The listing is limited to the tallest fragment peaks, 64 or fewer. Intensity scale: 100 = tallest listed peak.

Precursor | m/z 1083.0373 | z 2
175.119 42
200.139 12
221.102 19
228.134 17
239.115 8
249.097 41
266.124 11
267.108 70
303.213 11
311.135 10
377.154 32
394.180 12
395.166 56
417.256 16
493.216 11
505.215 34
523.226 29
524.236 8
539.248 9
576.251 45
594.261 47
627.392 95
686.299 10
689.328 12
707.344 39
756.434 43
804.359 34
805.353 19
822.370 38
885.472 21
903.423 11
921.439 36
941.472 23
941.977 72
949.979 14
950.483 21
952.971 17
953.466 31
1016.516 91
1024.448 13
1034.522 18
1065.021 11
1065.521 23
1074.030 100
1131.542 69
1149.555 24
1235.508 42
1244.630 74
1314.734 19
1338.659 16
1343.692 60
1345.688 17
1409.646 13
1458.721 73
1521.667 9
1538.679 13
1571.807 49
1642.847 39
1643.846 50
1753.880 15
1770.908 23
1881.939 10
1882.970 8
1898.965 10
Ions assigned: {"y1": 175.119, "y2": 303.213, "y3": 417.256, "y5": 627.392, "y6": 756.434, "y7": 885.472, "y8": 1016.516, "y9": 1131.542, "y10": 1244.630, "y11": 1343.692, "y12": 1458.721, "y13": 1571.807, "y14": 1642.847, "y15": 1770.908, "y16": 1898.965, "y16 2+": 949.979, "b2": 267.108, "b3": 395.166, "b4": 523.226, "b5": 594.261, "b6": 707.344, "b7": 822.370, "b8": 921.439, "b9": 1034.522, "b10": 1149.555, "b12": 1409.646, "b13": 1538.679, "y15-NH3": 1753.880, "y16-NH3": 1881.939, "y16-NH3 2+": 941.472, "b2-H2O": 249.097, "b3-H2O": 377.154, "b4-H2O": 505.215, "b5-H2O": 576.251, "b6-H2O": 689.328, "b7-H2O": 804.359, "b7-NH3": 805.353, "b8-H2O": 903.423, "a2": 239.115, "parent-H2O 2+": 1074.030, "internal IN-CO": 200.139, "internal IN": 228.134, "internal HQ": 266.124, "internal HQQ": 394.180, "y16 2+ isotope": 950.483, "y14 isotope": 1643.846}
What it could be: {"EHQQALDVLDMEEPINKR": "99%"}
Error: +0.8 ppm; Matched intensity: 82%; Bond coverage: 15 of 17; Taxon: Homo sapiens; Precursor neutral mass: 2164.060 Da

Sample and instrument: Taxonomy: Homo sapiens. Recorded for this sample: strain: K562; treatment: none (nuclear proteome); extract: nuclear extract, FASP digest; method: label-free, SAX fractionation; fraction: SAX pH 4. Proteins were digested with trypsin. The method of fragmentation was HCD.